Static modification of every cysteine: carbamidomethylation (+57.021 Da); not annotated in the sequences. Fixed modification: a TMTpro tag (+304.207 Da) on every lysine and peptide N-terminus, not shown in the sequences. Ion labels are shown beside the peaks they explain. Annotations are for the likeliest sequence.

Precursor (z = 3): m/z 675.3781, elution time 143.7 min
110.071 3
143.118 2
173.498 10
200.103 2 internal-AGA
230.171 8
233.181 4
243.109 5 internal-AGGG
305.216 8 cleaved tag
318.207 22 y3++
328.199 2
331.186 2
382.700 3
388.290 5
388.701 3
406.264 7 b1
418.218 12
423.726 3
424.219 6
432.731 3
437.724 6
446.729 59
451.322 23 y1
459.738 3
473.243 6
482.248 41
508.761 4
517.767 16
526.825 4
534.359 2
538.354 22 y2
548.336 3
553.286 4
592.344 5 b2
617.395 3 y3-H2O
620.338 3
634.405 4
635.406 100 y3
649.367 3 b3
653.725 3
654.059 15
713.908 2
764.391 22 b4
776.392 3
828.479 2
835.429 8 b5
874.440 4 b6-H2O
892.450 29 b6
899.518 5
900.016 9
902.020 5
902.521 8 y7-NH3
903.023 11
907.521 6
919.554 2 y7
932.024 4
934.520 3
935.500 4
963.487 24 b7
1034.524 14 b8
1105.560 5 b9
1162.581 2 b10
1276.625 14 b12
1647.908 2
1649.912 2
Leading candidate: TWGDAGAAAGGGIPSK (good)
PTMs: only the fixed ones | Monoisotopic mass: 2023.0984 Da | Matched intensity: 53% | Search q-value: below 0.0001 | Organism: Mus musculus

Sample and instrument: The sample was obtained from Mus musculus. The proteins were cleaved with trypsin. Measured on Orbitrap Fusion (HCD).